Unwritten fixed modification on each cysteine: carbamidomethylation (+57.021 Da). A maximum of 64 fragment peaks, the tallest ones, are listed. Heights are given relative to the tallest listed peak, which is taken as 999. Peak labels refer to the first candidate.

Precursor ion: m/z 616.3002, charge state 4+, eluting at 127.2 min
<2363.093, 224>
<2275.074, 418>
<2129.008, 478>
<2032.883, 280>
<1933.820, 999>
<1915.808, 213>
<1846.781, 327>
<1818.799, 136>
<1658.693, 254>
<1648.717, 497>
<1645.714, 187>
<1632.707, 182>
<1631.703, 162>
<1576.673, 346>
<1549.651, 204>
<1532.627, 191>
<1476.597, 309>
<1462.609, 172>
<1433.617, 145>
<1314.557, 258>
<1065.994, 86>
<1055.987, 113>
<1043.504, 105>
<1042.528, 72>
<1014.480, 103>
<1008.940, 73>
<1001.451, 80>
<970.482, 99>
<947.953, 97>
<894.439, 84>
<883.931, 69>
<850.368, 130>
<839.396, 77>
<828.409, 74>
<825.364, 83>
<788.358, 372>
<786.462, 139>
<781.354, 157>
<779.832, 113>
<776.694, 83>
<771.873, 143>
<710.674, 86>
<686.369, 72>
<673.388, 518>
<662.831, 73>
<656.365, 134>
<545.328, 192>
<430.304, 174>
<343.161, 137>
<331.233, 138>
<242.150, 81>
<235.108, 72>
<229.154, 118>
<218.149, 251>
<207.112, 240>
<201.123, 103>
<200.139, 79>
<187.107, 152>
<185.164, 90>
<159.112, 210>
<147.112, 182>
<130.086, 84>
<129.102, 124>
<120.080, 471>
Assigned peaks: 120.080 imm(F) | 129.102 y1-H2O | 130.086 y1-NH3 | 147.112 y1 | 159.112 a2 | 187.107 b2 | 200.139 y2-H2O | 201.123 y2-NH3 | 218.149 y2 | 331.233 y3 | 343.161 int. QDV | 430.304 y4 | 545.328 y5 | 656.365 y6-NH3 | 673.388 y6 | 771.873 y13++ | 786.462 y7 | 828.409 y14++ | 883.931 y15-NH3++ | 947.953 y16-H2O++ | 1014.480 y17++ | 1055.987 y18-H2O++ | 1314.557 b11 | 1658.693 b14-H2O | 2032.883 b17 | 2129.008 y18 | 2363.093 y20
Candidate peptides:
1. VSFTDEQLIENFNTLQDVLAK with a calcium ion in place of two protons (+37.947 Da) (unlocalised)	fairly high, 90%
Protein: Large ribosomal subunit protein uL1 (rplA, P66091)
Position in protein: 178-198

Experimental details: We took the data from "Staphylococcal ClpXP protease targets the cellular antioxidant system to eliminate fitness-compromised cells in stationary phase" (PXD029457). Species sampled: Staphylococcus aureus. Digestion enzyme: trypsin. Data acquired on Orbitrap Fusion Lumos.